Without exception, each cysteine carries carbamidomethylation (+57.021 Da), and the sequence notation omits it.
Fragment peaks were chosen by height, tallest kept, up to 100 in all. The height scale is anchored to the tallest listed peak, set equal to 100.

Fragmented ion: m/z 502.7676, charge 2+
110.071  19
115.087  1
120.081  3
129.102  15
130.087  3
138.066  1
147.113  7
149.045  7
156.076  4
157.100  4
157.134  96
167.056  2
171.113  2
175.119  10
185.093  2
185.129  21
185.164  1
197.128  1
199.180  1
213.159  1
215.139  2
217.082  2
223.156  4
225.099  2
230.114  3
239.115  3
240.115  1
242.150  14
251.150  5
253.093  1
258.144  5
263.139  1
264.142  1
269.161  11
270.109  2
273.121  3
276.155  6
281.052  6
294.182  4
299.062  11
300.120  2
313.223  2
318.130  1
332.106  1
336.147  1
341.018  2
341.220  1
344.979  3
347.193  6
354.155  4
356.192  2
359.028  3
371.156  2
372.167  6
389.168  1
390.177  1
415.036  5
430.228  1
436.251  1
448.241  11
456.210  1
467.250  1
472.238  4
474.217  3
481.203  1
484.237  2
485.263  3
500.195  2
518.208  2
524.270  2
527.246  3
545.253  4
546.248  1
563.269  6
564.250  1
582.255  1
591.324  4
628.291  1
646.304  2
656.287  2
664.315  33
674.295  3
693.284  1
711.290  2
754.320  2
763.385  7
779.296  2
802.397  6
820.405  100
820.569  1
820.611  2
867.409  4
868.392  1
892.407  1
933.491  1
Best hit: AIGVTDTAEK
Reliability: 99%
Could also be: none
Modified residues: none; Monoisotopic mass: 1003.5186 Da; Precursor error: +2.0 ppm; Bonds covered: 9 of 9; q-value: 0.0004; Protein match: D-dopachrome decarboxylase (ddt, Q6IQL4); Organism: Danio rerio; Specificity: one end was not made by the enzyme
What each peak is: 129.102 y1-H2O | 130.087 y1-NH3 | 147.113 y1 | 157.134 a2 | 171.113 IG internal | 185.129 b2 | 217.082 TD internal | 242.150 b3 | 258.144 y2-H2O | 276.155 y2 | 300.120 TDT-H2O internal | 313.223 a4 | 318.130 TDT internal | 341.220 b4 | 347.193 y3 | 389.168 TDTA internal | 430.228 y4-H2O | 448.241 y4 | 467.250 y9(2+) | 545.253 y5-H2O | 563.269 y5 | 646.304 y6-H2O | 664.315 y6 | 763.385 y7 | 802.397 y8-H2O | 820.405 y8 | 933.491 y9

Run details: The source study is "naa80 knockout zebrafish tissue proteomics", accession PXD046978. This sample is of Danio rerio origin. Tissue lysis in NP-40 buffer, reduction/alkylation, protein aggregation capture on magnetic beads, trypsin/LysC digestion, C18 desalting; nanoLC 50 cm C18, 195 min gradient, Orbitrap Exploris 480 DDA Top15 HCD. The sample: material: gut; genotype: wild type. The protease used was trypsin. Acquisition details: instrument Orbitrap Exploris 480, fragmentation HCD.